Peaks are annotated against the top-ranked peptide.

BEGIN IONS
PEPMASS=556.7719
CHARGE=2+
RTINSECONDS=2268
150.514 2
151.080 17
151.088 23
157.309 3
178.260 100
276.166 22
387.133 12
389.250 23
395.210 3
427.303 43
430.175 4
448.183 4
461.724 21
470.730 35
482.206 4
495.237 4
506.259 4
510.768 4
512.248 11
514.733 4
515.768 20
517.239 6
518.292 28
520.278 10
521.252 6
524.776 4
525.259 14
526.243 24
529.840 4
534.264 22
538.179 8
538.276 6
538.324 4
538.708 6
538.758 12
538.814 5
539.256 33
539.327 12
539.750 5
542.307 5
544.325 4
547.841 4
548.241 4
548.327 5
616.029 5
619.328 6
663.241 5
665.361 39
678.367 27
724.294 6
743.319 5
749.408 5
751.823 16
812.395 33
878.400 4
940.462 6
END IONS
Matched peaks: 276.166 = y2, 389.250 = y3, 430.175 = b4-H2O, 448.183 = b4, 461.724 = y7-H2O++, 470.730 = y7++, 512.248 = y8-H2O++, 518.292 = y4, 521.252 = y8++, 524.776 = p-CH4SO++, 665.361 = y5, 724.294 = b6, 812.395 = y6, 940.462 = y7
Best candidate: ATQM(ox)FELTR
Conf.: 0.99
Modifications: oxidation on M4; Precursor error: -3.5 ppm; Share of listed intensity explained: 32%; Protein: Disheveled-associated activator of morphogenesis 1 (DAAM1, Q9Y4D1); Protein's organism: Homo sapiens; Precursor neutral mass: 1111.529 Da; Order not fixed by the main ion series: T8-R9

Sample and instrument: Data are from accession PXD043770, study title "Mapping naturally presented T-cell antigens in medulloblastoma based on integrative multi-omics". Sample from Homo sapiens. The sample: material: brain tumor tissue; clinical group: medulloblastoma; extract: HLA class I immunoprecipitation (W6/32). Undigested sample; no protease applied. Acquisition: CID on Orbitrap Fusion Lumos.